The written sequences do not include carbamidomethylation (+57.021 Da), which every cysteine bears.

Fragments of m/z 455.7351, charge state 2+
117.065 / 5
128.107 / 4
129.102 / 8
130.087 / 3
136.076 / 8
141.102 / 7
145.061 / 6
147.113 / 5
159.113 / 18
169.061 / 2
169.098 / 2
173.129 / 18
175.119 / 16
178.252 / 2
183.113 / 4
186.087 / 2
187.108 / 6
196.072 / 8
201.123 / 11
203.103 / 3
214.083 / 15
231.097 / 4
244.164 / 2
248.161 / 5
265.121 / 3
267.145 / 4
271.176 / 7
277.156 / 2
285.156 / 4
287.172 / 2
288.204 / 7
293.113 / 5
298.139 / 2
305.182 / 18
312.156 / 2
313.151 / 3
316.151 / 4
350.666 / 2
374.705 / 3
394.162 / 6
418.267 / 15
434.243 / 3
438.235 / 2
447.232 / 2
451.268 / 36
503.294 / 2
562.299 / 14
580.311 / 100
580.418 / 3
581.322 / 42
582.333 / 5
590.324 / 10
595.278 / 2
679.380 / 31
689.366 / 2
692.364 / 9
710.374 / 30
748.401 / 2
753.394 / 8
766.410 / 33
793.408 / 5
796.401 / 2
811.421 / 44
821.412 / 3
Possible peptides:
#1 GSSVEYIR: firm
Chemical formula: C39H63N11O14; Precursor error: +0.1 ppm; Share of listed intensity explained: 51%; Cleavages seen: 6 of 7; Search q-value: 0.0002; Protein's organism: Caenorhabditis elegans
Matched peaks: 117.065 a2, 136.076 immonium Y, 145.061 b2, 159.113 int SV-CO, 169.098 int SV-H2O, 175.119 y1, 187.108 int SV, 214.083 b3-H2O, 265.121 int EY-CO, 271.176 y2-NH3, 277.156 int YI, 288.204 y2, 293.113 int EY, 298.139 int SVE-H2O, 313.151 b4-H2O, 316.151 int SVE, 374.705 y6-H2O²⁺, 434.243 y3-NH3, 451.268 y3, 562.299 y4-H2O, 580.311 y4, 679.380 y5, 748.401 y6-H2O, 766.410 y6
Probable second peptide in the scan: VTEYLGTK/2 at m/z 455.75, with 147.113 y1, 201.123 b2, 248.161 y2, 305.182 y3, 418.267 y4, 710.374 y6, 811.421 y7

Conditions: Source species: Caenorhabditis elegans. The sample: material: whole body; genotype: wild type; treatment: Escherichia coli OP50 (control); time: 12 h post L4 (young adult); medium: peptone-free medium plates. Enzymatic digestion was performed using trypsin. Measured on Orbitrap Fusion Lumos (HCD).